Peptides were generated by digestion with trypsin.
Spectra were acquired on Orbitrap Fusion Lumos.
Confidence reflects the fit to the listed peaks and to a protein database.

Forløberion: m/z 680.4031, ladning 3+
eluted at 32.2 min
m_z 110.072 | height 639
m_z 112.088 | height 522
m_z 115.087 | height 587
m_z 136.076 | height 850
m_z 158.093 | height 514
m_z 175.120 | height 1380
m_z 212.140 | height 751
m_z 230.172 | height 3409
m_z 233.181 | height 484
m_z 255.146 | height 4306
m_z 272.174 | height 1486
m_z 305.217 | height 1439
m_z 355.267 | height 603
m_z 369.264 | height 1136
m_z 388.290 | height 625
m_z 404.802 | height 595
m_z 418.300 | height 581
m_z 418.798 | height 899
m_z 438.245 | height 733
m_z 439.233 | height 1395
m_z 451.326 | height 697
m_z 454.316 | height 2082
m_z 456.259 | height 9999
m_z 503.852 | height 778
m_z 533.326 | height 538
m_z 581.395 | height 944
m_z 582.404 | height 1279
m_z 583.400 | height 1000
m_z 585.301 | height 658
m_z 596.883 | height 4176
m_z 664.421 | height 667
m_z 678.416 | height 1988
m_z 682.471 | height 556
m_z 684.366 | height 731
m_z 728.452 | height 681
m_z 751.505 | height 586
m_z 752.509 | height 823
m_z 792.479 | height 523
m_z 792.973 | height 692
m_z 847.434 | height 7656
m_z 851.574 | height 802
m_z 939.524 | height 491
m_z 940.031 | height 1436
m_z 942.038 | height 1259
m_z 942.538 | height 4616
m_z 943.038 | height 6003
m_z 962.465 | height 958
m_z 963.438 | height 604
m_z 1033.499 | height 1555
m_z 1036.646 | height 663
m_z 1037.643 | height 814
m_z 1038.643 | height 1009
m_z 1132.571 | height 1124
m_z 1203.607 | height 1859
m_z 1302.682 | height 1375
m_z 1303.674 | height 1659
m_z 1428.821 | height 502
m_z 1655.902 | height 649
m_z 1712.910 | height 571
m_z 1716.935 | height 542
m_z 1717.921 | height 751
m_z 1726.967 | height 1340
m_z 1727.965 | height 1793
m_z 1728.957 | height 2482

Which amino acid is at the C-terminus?
R, arginine.

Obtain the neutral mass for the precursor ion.
2038.187 Da; that is (m/z − 1.00728) times 3.

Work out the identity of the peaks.
| m/z | ion |
|---|---|
| 175.120 | y1 |
| 272.174 | y2 |
| 456.259 | y4 |
| 585.301 | y5 |
| 684.366 | y6 |
| 847.434 | y7 |
| 962.465 | y8 |
| 1033.499 | y9 |
| 1132.571 | y10 |
| 1203.607 | y11 |
| 1302.682 | y12 |
| 369.264 | b1++ |
| 418.798 | b2++ |
| 454.316 | b3++ |
| 503.852 | b4++ |
| 596.883 | b6++ |
| 678.416 | b7++ |
| 792.479 | b9++ |
| 158.093 | y1-NH3 |
| 255.146 | y2-NH3 |
| 438.245 | y4-H2O |
| 439.233 | y4-NH3 |
| 112.088 | immonium R-NH3 |
| 136.076 | immonium Y |
| 305.217 | cleaved tag |
| 1303.674 | y12 isotope |

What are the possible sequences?
[TMTpro]-K[TMTpro]VAVADYVEPSPR, probability 99%

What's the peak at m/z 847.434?
At m/z 847.434 the ion is y7, which denotes the last 7 residues (YVEPSPR), charge 1+.

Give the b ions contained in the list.
b1, b2, b3, b4, b6, b7 and b9.